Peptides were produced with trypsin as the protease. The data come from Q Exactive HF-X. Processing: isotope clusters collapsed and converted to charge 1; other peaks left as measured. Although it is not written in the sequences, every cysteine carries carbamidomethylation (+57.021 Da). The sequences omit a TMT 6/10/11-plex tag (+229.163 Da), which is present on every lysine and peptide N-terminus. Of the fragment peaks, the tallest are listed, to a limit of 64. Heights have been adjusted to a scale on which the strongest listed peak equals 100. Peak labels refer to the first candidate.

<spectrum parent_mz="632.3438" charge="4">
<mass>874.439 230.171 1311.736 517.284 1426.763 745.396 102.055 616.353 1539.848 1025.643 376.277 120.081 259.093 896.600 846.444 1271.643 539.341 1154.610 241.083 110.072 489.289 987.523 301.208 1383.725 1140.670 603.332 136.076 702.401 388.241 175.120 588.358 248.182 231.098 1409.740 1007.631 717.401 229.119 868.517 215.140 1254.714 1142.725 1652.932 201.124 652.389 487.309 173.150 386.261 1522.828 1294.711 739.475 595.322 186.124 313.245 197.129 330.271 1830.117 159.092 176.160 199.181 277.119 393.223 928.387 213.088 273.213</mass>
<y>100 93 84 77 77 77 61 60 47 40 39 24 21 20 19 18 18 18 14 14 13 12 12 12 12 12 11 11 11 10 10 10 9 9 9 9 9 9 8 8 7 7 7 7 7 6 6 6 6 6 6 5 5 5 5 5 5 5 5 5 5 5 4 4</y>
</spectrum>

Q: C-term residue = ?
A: Lysine, written K.

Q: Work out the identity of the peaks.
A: imm E at 102.055 | imm Y at 136.076 | internal EV-CO at 201.124 | internal EV at 229.119 | tag ion at 230.171 | internal EE-CO at 231.098 | internal EE-H2O at 241.083 | internal EE at 259.093 | a1 at 273.213 | b1 at 301.208 | y1 at 376.277 | b2 at 388.241 | internal EK at 487.309 | a3 at 489.289 | b3 at 517.284 | y2 at 539.341 | a4 at 588.358 | b4 at 616.353 | a5 at 717.401 | b5 at 745.396 | a6 at 846.444 | b6 at 874.439 | y3 at 896.600 | b7 at 987.523 | y4-H2O at 1007.631 | y4 at 1025.643 | y5 at 1140.670 | y6 at 1254.714 | y7-NH3 at 1294.711 | y7 at 1311.736 | y8-NH3 at 1409.740 | y8 at 1426.763 | y9-NH3 at 1522.828 | y9 at 1539.848 | y10 at 1652.932

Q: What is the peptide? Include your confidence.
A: ASEVEEILDGNDEKYK (0.99)

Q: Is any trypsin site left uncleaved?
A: 1, after K14.